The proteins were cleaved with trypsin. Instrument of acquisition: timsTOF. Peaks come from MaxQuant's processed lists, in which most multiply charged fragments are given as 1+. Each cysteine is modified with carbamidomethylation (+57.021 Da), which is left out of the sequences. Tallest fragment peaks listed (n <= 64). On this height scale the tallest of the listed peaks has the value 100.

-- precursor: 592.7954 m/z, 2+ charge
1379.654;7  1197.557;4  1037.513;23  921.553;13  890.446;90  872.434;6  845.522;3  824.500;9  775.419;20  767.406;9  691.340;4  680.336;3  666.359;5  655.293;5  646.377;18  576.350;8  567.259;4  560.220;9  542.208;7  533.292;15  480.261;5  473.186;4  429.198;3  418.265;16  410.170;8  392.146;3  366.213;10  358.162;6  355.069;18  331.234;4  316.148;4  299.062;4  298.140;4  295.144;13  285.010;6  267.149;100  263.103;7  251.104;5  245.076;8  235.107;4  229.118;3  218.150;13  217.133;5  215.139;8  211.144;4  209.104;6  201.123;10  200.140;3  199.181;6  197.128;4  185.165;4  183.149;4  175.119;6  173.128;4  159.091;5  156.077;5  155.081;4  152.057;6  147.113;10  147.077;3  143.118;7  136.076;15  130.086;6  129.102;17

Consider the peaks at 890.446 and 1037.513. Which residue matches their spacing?
It works out to 147.067, which fits phenylalanine (F) (residue mass 147.068).

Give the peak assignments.
y1 at 147.113; y2 at 218.150; y3 at 331.234; y4 at 418.265; y5 at 533.292; y5++ at 267.149; y6 at 646.377; y7 at 775.419; y8 at 890.446; y9 at 1037.513; b2 at 295.144; b3 at 410.170; y1-H2O at 129.102; y1-NH3 at 130.086; y2-H2O at 200.140; y2-NH3 at 201.123; y8-H2O at 872.434; int LD at 229.118; int FD-CO at 235.107; int DE at 245.076; int FD at 263.103; int LDS-H2O at 298.140; int LDS at 316.148; int DEL at 358.162; int FDE at 392.146; int DELD at 473.186

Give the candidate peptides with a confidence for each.
FFDELDSIAK
Certainty: confident
Could also be: none close

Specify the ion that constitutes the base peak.
m/z 267.149 is due to y5++, that is, the last 5 residues (DSIAK), charge 2+.

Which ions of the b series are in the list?
b2 and b3.

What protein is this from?
Transitional endoplasmic reticulum ATPase (Vcp, Q01853), residues 575 to 584.